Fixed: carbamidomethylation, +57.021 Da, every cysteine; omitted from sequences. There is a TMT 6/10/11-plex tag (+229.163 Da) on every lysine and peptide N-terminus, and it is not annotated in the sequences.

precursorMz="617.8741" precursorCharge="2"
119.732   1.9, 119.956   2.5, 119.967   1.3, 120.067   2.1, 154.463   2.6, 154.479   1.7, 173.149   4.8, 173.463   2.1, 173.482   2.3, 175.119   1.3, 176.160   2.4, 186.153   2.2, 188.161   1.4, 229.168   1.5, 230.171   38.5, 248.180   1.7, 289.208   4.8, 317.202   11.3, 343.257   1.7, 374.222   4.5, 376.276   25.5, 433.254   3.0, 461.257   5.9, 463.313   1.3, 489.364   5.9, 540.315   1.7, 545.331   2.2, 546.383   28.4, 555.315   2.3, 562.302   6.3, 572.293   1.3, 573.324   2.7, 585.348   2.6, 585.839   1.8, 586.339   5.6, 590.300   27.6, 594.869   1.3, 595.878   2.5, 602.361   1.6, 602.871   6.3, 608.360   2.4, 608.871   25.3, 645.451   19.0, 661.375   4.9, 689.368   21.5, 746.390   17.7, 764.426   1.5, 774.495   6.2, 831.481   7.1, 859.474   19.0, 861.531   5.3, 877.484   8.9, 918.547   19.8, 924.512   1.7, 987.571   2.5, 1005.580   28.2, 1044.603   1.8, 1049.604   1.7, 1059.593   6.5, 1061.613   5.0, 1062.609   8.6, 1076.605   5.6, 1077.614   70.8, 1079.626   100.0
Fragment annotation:
- cleaved tag, 230.171
- a1, 289.208
- b1, 317.202
- b2, 374.222
- y1, 376.276
- b3, 461.257
- y2, 489.364
- y3, 546.383
- a4, 562.302
- b4-H2O, 572.293
- b4, 590.300
- p-H2O²⁺, 608.871
- y4, 645.451
- a5, 661.375
- b5, 689.368
- b6, 746.390
- y5, 774.495
- a7, 831.481
- b7, 859.474
- y6, 861.531
- y7, 918.547
Likeliest peptide: SGSEVGLK [99%]
Elemental formula: C48[13C]8H97N11[15N]2O17 | Precursor error: +0.2 ppm | Bonds covered: 7 of 7

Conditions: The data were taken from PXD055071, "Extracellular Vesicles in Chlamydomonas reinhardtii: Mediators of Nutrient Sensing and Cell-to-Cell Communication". The sample under study is from Chlamydomonas reinhardtii. Conditions of this sample: material: extracellular vesicles from culture medium. Digest: trypsin. The peptide ions were fragmented by HCD; the mass spectrometer was Orbitrap Fusion.